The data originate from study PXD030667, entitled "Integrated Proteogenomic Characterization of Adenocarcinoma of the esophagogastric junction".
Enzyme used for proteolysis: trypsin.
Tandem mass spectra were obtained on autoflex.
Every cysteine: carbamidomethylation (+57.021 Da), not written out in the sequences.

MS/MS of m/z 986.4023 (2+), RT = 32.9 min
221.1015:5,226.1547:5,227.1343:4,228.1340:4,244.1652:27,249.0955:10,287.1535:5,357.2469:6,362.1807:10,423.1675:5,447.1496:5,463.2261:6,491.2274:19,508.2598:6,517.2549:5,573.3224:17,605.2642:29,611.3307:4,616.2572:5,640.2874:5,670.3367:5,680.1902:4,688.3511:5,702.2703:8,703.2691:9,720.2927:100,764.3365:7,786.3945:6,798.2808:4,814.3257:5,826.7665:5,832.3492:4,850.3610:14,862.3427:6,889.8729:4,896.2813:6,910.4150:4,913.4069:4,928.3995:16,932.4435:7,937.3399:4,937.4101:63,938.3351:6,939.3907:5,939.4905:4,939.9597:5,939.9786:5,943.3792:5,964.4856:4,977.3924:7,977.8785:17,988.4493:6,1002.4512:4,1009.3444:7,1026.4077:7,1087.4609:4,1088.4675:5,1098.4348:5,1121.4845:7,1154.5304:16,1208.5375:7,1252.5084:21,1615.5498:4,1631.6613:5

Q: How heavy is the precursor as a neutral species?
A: From (m/z − 1.00728) × 2 we get 1970.790 Da.

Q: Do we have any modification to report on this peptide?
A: Reportable modification: yes; cyclisation to pyroglutamate on the N-terminus and phosphorylation on S9.

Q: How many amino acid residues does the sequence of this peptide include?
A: Length: 17 residues.

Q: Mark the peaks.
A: {"y2": 244.17, "y3": 357.25, "y5": 573.32, "y6": 688.35, "y9": 1098.43, "y11": 1252.51, "y15++": 862.34, "b2": 249.10, "b3": 362.18, "b4": 491.23, "b5": 605.26, "b6": 720.29, "b14": 1615.55, "y2-H2O": 226.15, "y6-H2O": 670.34, "y11-H3PO4": 1154.53, "b6-H2O": 702.27, "b6-NH3": 703.27, "b9-H3PO4": 943.38, "a2": 221.10, "a4": 463.23, "prec-H3PO4++": 937.41, "prec-H2O++": 977.39, "prec-NH3++": 977.88, "int(PGS(+79.97)NED)": 680.19}

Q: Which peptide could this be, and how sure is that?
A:
  (-17.03)-QHLENDPGS(+79.97)NEDTDIPK (prob. 99%)

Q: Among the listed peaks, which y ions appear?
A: y2, y3, y5, y6, y9, y11 and y15.